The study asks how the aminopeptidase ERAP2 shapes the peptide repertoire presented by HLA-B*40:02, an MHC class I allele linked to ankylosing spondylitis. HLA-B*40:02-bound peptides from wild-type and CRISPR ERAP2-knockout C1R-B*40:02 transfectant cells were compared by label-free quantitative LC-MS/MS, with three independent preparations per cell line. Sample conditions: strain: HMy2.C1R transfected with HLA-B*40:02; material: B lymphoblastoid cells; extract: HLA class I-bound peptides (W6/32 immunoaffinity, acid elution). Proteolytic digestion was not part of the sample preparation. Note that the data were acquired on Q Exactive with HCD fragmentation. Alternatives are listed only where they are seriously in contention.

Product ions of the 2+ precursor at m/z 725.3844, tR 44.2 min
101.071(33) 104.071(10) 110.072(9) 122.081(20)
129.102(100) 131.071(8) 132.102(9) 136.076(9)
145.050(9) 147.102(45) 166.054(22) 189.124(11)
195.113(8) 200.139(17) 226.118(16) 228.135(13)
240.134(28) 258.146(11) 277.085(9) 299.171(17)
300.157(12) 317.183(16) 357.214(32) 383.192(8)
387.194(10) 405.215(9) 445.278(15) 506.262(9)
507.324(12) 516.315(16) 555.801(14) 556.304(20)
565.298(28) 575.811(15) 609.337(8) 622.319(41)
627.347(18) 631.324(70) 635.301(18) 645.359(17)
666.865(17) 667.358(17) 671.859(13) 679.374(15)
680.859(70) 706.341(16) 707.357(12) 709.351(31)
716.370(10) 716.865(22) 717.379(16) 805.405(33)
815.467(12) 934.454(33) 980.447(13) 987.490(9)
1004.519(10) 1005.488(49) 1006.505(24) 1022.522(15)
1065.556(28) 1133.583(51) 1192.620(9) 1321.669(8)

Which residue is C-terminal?
That is alanine (A).

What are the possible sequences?
KEFTEAVEAKQVA (99%)

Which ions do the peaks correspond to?
189.124 (y2), 317.183 (y3), 445.278 (y4), 516.315 (y5), 645.359 (y6), 815.467 (y8), 1192.620 (y11), 1321.669 (y12), 258.146 (b2), 405.215 (b3), 506.262 (b4), 635.301 (b5), 706.341 (b6), 805.405 (b7), 934.454 (b8), 1005.488 (b9), 1133.583 (b10), 631.324 (b11^2+), 680.859 (b12^2+), 299.171 (y3-H2O), 300.157 (y3-NH3), 627.347 (y6-H2O), 240.134 (b2-H2O), 987.490 (b9-H2O), 622.319 (b11-H2O^2+), 671.859 (b12-H2O^2+), 716.370 (parent-H2O^2+), 716.865 (parent-NH3^2+), 200.139 (internal-AK), 228.135 (internal-QV), 101.071 (imm(Q))

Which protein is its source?
Prohibitin 1 (PHB1, P35232), residues 177 to 189.

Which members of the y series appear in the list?
y2, y3, y4, y5, y6, y8, y11 and y12.